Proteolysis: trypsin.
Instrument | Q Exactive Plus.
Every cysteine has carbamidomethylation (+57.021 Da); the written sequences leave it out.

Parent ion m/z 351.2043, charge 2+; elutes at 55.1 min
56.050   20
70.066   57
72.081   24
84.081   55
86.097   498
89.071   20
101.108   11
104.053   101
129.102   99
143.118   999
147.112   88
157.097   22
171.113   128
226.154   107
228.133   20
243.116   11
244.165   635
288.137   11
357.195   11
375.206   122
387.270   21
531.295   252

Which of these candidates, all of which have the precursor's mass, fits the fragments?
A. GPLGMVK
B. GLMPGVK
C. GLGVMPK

Answer: C (GLGVMPK).

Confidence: 99%
Ions assigned:
| m/z | ion |
|---|---|
| 143.118 | a2 |
| 244.165 | y2 |
| 86.097 | immonium L/I |
| 531.295 | y5 |
| 171.113 | b2 |
| 375.206 | y3 |
| 226.154 | y2-H2O |
| 104.053 | immonium M |
| 129.102 | y1-H2O |
| 147.112 | y1 |
| 70.066 | immonium P |
| 84.081 | immonium K-NH3 |
| 72.081 | immonium V |
| 157.097 | int. GV |
| 228.133 | b3 |
| 101.108 | immonium K |
| 357.195 | y3-H2O |
| 288.137 | int. GVM |